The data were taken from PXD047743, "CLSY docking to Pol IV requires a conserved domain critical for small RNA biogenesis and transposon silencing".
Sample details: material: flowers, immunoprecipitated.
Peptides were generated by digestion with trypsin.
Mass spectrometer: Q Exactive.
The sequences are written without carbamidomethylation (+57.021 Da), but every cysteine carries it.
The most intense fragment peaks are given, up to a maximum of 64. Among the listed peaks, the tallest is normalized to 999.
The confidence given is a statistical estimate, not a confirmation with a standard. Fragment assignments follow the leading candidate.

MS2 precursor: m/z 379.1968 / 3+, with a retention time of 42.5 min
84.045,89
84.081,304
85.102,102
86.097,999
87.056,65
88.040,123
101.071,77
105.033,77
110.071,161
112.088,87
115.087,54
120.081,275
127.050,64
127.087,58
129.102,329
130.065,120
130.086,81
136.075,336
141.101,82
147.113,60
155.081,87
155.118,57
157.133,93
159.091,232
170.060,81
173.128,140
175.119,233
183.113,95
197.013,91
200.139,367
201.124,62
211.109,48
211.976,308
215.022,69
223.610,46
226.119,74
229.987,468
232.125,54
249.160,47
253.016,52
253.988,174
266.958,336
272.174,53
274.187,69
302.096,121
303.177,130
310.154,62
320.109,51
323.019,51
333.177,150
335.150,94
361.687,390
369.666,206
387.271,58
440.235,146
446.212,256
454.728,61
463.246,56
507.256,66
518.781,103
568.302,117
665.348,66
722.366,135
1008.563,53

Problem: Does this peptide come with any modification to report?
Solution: None to report.

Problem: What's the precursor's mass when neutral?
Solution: 1134.569 Da, the result of (m/z minus 1.00728) times 3.

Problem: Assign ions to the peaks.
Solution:
Imm-L/I 86.097
y6++ 361.687
a2+ 200.139
y7-NH3++ 446.212
y1+ 175.119
Imm-W 159.091
Imm-H 110.071
y5++ 333.177
y3+ 440.235
y6+ 722.366
y2+ 303.177
Imm-Q-NH3 84.045
Imm-R-NH3 112.088
Imm-Q 101.071
y5+ 665.348
a1+ 87.056
y7++ 454.728
b2-NH3+ 211.109

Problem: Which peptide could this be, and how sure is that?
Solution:
#1 NLWGPQHQR (confidence 0.99)

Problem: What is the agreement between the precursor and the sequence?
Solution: Referenced to the computed m/z of 379.1967, the error is +0.3 ppm.